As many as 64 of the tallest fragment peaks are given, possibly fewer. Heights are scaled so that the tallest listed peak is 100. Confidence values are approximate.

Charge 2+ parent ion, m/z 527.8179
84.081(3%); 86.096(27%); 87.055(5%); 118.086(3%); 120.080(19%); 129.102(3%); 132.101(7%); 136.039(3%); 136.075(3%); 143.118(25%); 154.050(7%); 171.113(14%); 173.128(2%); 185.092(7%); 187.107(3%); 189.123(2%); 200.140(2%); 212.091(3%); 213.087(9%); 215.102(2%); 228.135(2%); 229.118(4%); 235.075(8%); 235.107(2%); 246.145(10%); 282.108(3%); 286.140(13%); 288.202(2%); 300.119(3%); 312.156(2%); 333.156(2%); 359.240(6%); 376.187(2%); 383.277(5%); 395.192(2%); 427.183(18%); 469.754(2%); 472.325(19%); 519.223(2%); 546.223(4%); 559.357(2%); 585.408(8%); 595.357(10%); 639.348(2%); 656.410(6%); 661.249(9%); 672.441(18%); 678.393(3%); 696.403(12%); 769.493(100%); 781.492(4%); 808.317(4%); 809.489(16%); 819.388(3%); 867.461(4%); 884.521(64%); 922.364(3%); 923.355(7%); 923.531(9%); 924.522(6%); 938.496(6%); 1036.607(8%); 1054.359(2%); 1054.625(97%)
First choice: AVDPSILARL (99%)
Molecular formula: C47H83N13O14; Share of listed intensity explained: 66%; Backbone bonds with an ion: 8 of 9; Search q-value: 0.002
Matched peaks: [(86.10, "L/I immonium"), (132.10, "y1"), (143.12, "a2"), (171.11, "b2"), (185.09, "int. PS"), (187.11, "int. VD-28"), (213.09, "int. DP"), (215.10, "int. VD"), (282.11, "int. DPS-18"), (286.14, "b3"), (288.20, "y2"), (300.12, "int. DPS"), (312.16, "int. VDP"), (359.24, "y3"), (472.33, "y4"), (585.41, "y5"), (672.44, "y6"), (769.49, "y7"), (884.52, "y8"), (923.53, "b9"), (1054.63, "precursor")]
Probably co-isolated: SM[+15.9949]PDVDFNL (2+, m/z 527.23): b2 235.08, y2 246.15, b5 546.22, b6 661.25, b7 808.32, y7 819.39, b8 922.36

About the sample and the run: Species sampled: Homo sapiens. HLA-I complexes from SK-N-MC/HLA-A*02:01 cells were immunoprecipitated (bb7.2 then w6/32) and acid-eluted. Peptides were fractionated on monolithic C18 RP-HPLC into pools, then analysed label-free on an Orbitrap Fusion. Recorded for this sample: run type: fraction series; strain: SK-N-MC expressing HLA-A*02:01; material: cells; health: Ewing sarcoma; treatment: untreated; extract: HLA class I peptides (bb7.2 immunoprecipitation); fraction: 8. Protease treatment was omitted before the peptides were measured. These spectra were measured on Orbitrap Fusion.